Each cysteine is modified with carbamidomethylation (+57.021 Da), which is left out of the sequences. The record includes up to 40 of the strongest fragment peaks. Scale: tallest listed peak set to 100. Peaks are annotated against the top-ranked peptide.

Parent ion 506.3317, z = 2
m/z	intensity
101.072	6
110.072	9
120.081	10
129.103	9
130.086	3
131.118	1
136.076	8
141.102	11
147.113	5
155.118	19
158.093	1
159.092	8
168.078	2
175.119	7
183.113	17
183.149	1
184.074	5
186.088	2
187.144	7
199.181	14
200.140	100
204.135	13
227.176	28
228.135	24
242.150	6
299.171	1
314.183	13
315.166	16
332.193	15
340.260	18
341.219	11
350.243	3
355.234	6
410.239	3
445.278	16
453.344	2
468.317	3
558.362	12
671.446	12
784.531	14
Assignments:
147.11  y1
204.14  y2
332.19  y3
445.28  y4
558.36  y5
671.45  y6
784.53  y7
228.14  b2
341.22  b3
129.10  y1-H2O
130.09  y1-NH3
314.18  y3-H2O
315.17  y3-NH3
200.14  a2
158.09  int QG-CO
186.09  int QG
199.18  int IL-CO
227.18  int IL
242.15  int LQ
299.17  int LQG
340.26  int ILL
355.23  int LLQ
453.34  int ILLL
468.32  int LLLQ
101.07  imm Q
Leading candidate: NILLLLQGK - near certain, 99%
Monoisotopic mass: 1010.6488 Da; Precursor mass error: +0.0 ppm; Backbone bonds with an ion: 7 of 8; Protein: Syntaxin 5 (NCU01907, Q7SH99); Protein positions: 132-140; Residues the ladder does not order: N1-I2

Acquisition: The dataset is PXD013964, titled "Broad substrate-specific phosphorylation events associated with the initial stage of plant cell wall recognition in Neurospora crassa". Derived from Neurospora crassa. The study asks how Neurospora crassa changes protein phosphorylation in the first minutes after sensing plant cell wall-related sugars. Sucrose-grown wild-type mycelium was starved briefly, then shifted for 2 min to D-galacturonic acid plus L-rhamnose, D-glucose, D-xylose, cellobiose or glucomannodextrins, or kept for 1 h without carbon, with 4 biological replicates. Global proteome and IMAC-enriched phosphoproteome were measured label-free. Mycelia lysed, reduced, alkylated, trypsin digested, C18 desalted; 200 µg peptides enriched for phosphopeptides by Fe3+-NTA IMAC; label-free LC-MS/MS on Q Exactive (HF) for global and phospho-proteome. The protein sample was treated with trypsin for digestion.